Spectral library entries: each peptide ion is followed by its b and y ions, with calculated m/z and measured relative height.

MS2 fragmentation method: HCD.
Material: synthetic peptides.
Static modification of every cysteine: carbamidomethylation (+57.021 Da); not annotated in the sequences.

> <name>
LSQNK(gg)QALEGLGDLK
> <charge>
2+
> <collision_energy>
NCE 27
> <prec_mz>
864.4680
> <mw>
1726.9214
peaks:
147.113/15 (y1)
201.123/6 (b2)
260.197/62 (y2)
329.182/6 (b3)
375.224/10 (y3)
432.245/62 (y4)
443.225/16 (b4)
545.329/15 (y5)
592.307/3 (b10++)
602.351/82 (y6)
643.359/10 (y11++)
685.363/38 (b5)
700.381/26 (y12++)
731.393/63 (y7)
734.873/3 (b13++)
764.410/22 (y13++)
807.926/70 (y14++)
813.421/30 (b6)
844.477/71 (y8)
884.458/24 (b7)
915.515/100 (y9)
997.543/23 (b8)
1043.573/83 (y10)
1126.585/24 (b9)
1183.607/6 (b10)
1285.711/33 (y11)
1296.691/13 (b11)
1399.754/36 (y12)
1468.739/15 (b13)
1527.812/3 (y13)
1581.823/4 (b14)
$$$$

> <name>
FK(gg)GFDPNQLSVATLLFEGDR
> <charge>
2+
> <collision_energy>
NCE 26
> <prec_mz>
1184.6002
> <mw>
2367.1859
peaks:
175.119/11 (y1)
347.167/10 (y3)
390.214/29 (b2)
447.235/6 (b3)
476.210/12 (y4)
594.303/14 (b4)
623.278/28 (y5)
709.330/100 (b5)
736.362/23 (y6)
830.439/5 (y15++)
849.446/13 (y7)
950.494/18 (y8)
989.997/6 (y18++)
1021.531/33 (y9)
1048.485/12 (b8)
1111.066/9 (y19++)
1120.600/15 (y10)
1161.569/31 (b9)
1207.632/44 (y11)
1248.601/10 (b10)
1320.716/10 (y12)
1347.669/20 (b11)
1448.774/8 (y13)
1659.870/67 (y15)
1774.897/8 (y16)
1978.987/9 (y18)
$$$$

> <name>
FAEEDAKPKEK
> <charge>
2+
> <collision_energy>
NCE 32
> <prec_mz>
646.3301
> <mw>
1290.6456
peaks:
147.113/20 (y1)
219.113/88 (b2)
276.155/14 (y2)
348.155/25 (b3)
350.721/4 (y6++)
404.250/4 (y3)
472.756/10 (y8++)
477.198/8 (b4)
501.303/100 (y4)
537.277/46 (y9++)
572.796/63 (y10++)
592.225/11 (b5)
629.398/18 (y5)
663.262/7 (b6)
700.435/34 (y6)
791.357/6 (b7)
815.462/44 (y7)
944.505/47 (y8)
1016.505/7 (b9)
1073.547/50 (y9)
1144.584/17 (y10)
1145.547/17 (b10)
$$$$

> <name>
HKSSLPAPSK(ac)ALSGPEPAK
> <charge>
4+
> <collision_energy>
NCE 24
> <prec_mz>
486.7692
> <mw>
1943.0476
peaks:
147.113/4 (y1)
271.153/9 (y5++)
277.158/4 (b5++)
299.663/6 (y6++)
315.203/14 (y3)
325.685/2 (b6++)
343.179/6 (y7++)
353.193/19 (b3)
359.201/7 (b10+++)
361.203/13 (b7++)
382.880/11 (b11+++)
399.721/4 (y8++)
409.730/3 (b8++)
420.575/4 (b12+++)
444.245/4 (y4)
449.586/6 (b13+++)
468.593/1 (b14+++)
538.298/31 (b10++)
541.298/17 (y5)
553.309/11 (b5)
573.817/100 (b11++)
598.320/35 (y6)
612.335/17 (y12++)
630.359/11 (b12++)
647.854/1 (y13++)
673.875/3 (b13++)
685.352/82 (y7)
696.380/4 (y14++)
702.386/3 (b14++)
721.399/8 (b7)
798.436/15 (y8)
815.433/1 (b16++)
869.473/7 (y9)
$$$$

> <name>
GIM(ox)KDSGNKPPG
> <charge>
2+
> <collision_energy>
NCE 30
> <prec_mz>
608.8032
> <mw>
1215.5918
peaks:
171.113/6 (b2)
173.092/11 (y2)
270.145/100 (y3)
318.148/9 (b3)
398.240/3 (y4)
522.761/16 (b10++)
523.750/19 (y10++)
561.270/7 (b5)
571.287/3 (b11++)
656.336/4 (y7)
771.363/8 (y8)
819.367/6 (b8)
899.458/8 (y9)
947.461/26 (b9)
$$$$

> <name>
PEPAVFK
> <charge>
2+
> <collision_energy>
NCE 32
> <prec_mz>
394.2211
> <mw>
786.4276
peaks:
147.113/32 (y1)
227.103/56 (b2)
281.173/15 (y5++)
294.181/66 (y2)
324.155/4 (b3)
393.250/26 (y3)
395.193/11 (b4)
464.287/17 (y4)
494.261/7 (b5)
561.340/100 (y5)
690.382/10 (y6)
$$$$

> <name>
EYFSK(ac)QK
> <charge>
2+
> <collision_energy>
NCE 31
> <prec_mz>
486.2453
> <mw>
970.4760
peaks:
147.113/8 (y1)
266.658/1 (y4++)
275.171/17 (y2)
293.113/9 (b2)
340.192/11 (y5++)
445.277/26 (y3)
532.309/100 (y4)
679.377/74 (y5)
842.441/4 (y6)
$$$$

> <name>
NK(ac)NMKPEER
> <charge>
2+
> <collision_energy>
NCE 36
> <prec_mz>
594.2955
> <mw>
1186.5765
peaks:
175.119/29 (y1)
285.156/56 (b2)
304.162/41 (y2)
399.199/18 (b3)
433.204/4 (y3)
452.221/10 (y7++)
530.257/100 (y4)
537.274/20 (y8++)
658.352/25 (y5)
789.392/34 (y6)
903.435/70 (y7)
$$$$

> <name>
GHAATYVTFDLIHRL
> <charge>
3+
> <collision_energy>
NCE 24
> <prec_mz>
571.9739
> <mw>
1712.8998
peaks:
132.102/5 (y1)
195.088/100 (b2)
213.135/8 (y3++)
266.125/33 (b3)
269.677/10 (y4++)
288.203/24 (y2)
301.140/2 (b6++)
326.219/15 (y5++)
337.162/11 (b4)
350.674/10 (b7++)
383.732/15 (y6++)
401.198/21 (b8++)
425.262/66 (y3)
438.210/7 (b5)
457.266/30 (y7++)
474.732/1 (b9++)
507.790/34 (y8++)
532.246/15 (b10++)
538.346/59 (y4)
557.324/12 (y9++)
588.788/7 (b11++)
601.273/35 (b6)
638.856/8 (y10++)
651.430/26 (y5)
689.380/13 (y11++)
700.341/40 (b7)
713.859/6 (b13++)
724.898/34 (y12++)
760.417/89 (y13++)
766.457/44 (y6)
801.389/18 (b8)
913.525/23 (y7)
948.457/2 (b9)
1014.573/23 (y8)
1063.484/15 (b10)
1113.641/4 (y9)
1176.568/6 (b11)
1289.652/2 (b12)
$$$$

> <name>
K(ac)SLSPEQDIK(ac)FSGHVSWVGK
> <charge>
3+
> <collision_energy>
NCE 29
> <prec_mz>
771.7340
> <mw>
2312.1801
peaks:
147.113/25 (y1)
204.134/30 (y2)
258.145/49 (b2)
303.203/17 (y3)
371.229/23 (b3)
458.261/28 (b4)
489.282/4 (y4)
576.314/24 (y5)
637.338/7 (y11++)
675.382/4 (y6)
693.880/6 (y12++)
815.423/15 (y14++)
869.463/13 (y8)
879.944/8 (y15++)
928.471/100 (y16++)
956.495/19 (y9)
971.987/44 (y17++)
1028.529/22 (y18++)
1072.045/19 (y19++)
1103.563/36 (y10)
1273.669/25 (y11)
$$$$

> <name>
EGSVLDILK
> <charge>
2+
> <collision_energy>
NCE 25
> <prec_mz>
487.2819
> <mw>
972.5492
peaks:
147.113/18 (y1)
187.071/3 (b2)
260.197/14 (y2)
274.103/2 (b3)
350.734/6 (y6++)
373.281/9 (y3)
394.250/5 (y7++)
488.308/58 (y4)
601.392/100 (y5)
700.460/12 (y6)
787.492/11 (y7)
844.514/5 (y8)
$$$$

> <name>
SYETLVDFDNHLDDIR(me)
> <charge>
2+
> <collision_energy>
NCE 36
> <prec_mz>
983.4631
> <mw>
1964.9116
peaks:
189.135/17 (y1)
251.103/40 (b2)
302.219/100 (y2)
380.145/15 (b3)
417.246/18 (y3)
481.193/19 (b4)
532.273/8 (y4)
579.781/2 (y9++)
594.277/2 (b5)
637.294/3 (y10++)
645.357/6 (y5)
686.828/3 (y11++)
782.416/7 (y6)
896.458/24 (y7)
1011.485/14 (y8)
1158.554/20 (y9)
1184.511/6 (b10)
1273.581/31 (y10)
1372.649/24 (y11)
1485.733/8 (y12)
$$$$

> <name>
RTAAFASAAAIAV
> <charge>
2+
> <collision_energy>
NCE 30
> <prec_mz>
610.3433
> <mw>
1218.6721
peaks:
118.086/6 (y1)
189.123/22 (y2)
302.207/3 (y3)
309.672/1 (b6++)
353.188/4 (b7++)
388.706/32 (b8++)
424.225/90 (b9++)
459.743/43 (b10++)
516.285/6 (b11++)
547.299/2 (b5)
551.804/1 (b12++)
618.336/5 (b6)
705.368/4 (b7)
776.405/15 (b8)
847.442/23 (b9)
891.493/1 (y10)
918.479/100 (b10)
1031.563/21 (b11)
1102.600/3 (b12)
$$$$

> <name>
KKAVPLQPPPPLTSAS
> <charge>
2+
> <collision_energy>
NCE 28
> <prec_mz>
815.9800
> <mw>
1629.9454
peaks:
177.087/6 (y2)
257.197/9 (b2)
264.119/3 (y3)
328.234/2 (b3)
365.167/8 (y4)
427.303/46 (b4)
431.779/3 (b8++)
480.305/6 (b9++)
524.355/3 (b5)
528.832/15 (b10++)
575.304/9 (y6)
577.358/12 (b11++)
633.900/19 (b12++)
637.440/6 (b6)
672.356/25 (y7)
684.424/23 (b13++)
727.940/17 (b14++)
763.459/34 (b15++)
765.498/87 (b7)
769.409/23 (y8)
862.551/12 (b8)
866.462/100 (y9)
959.604/8 (b9)
1056.656/7 (b10)
1204.657/10 (y12)
1266.793/11 (b12)
1367.841/5 (b13)
$$$$